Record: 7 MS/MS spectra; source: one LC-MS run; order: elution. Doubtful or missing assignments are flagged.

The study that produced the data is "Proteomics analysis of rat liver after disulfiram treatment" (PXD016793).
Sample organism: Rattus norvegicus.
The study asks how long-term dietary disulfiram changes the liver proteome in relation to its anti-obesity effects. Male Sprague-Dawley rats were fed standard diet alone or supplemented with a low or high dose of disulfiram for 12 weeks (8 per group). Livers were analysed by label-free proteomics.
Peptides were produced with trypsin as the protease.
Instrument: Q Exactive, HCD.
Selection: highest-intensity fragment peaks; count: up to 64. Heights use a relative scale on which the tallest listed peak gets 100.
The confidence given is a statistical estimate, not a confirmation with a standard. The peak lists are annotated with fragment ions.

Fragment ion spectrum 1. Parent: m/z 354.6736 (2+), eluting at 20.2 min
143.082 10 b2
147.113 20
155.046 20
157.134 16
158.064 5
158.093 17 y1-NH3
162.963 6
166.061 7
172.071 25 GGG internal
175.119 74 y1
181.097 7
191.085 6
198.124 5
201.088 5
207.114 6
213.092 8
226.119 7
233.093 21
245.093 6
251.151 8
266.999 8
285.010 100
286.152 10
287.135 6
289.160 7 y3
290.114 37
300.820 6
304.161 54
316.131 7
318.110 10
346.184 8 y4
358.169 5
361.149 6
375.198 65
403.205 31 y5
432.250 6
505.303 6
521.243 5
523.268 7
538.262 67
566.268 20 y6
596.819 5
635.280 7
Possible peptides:
1) AAYGGGGR - 80%
2) anything else - 20%

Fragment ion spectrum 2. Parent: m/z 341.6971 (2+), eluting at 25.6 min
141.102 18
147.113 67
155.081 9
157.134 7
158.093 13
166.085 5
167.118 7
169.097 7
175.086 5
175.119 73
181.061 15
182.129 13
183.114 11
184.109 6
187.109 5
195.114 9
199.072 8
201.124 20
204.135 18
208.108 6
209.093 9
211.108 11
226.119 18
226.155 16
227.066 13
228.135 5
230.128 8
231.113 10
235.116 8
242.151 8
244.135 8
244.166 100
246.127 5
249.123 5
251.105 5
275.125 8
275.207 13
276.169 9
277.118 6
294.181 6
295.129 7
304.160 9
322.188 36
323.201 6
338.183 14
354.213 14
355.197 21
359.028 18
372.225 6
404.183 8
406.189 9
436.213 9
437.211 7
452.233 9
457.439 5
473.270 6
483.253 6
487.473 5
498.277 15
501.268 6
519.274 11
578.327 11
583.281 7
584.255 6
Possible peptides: not identified

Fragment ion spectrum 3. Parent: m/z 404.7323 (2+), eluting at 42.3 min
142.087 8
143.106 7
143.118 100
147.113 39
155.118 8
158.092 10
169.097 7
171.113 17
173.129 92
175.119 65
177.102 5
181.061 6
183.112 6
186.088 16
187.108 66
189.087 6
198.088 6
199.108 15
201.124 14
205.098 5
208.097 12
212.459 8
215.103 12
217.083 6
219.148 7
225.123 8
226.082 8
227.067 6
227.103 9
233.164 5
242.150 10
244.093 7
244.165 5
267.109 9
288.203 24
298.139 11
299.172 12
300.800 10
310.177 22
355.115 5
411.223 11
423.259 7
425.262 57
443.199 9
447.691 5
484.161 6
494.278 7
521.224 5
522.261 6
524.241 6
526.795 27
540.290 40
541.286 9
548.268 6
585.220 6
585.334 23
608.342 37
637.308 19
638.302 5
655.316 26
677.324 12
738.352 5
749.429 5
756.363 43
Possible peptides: no peptide assigned

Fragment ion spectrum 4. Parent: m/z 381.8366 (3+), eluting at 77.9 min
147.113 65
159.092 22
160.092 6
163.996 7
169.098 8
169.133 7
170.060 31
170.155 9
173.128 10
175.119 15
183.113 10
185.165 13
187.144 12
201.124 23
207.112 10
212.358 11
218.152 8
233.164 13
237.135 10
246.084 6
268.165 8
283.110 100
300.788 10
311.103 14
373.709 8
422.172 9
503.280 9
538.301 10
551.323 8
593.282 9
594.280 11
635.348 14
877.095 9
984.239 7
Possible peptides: not identified

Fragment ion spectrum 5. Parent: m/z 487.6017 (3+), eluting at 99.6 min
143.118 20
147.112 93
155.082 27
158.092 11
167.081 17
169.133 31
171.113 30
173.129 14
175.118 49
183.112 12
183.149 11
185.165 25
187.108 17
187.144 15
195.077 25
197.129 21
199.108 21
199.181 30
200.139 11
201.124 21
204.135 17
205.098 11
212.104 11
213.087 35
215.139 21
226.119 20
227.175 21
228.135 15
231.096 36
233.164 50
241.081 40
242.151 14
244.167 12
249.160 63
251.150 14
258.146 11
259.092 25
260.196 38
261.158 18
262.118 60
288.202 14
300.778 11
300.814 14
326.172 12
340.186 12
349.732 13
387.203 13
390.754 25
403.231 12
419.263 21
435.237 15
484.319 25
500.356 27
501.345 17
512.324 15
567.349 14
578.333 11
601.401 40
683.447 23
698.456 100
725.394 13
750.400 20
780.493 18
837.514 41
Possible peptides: unassigned

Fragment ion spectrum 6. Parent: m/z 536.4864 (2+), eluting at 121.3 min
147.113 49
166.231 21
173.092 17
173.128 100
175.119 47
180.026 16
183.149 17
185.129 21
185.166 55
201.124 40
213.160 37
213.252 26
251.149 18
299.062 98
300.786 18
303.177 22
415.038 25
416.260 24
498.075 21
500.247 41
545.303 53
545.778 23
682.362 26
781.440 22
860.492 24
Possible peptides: unassigned

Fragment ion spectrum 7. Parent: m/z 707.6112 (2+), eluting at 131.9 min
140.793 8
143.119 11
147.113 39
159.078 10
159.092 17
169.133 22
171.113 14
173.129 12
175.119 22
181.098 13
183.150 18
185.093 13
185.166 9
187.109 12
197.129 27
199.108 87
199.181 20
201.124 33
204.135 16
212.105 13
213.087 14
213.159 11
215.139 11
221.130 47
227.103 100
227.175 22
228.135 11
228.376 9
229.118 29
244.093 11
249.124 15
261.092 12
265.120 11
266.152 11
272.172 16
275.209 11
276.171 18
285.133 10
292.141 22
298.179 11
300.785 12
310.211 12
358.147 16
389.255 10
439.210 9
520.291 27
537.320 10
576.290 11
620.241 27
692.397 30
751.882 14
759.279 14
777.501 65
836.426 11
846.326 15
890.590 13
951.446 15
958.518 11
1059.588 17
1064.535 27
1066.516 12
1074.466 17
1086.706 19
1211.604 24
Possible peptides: unassigned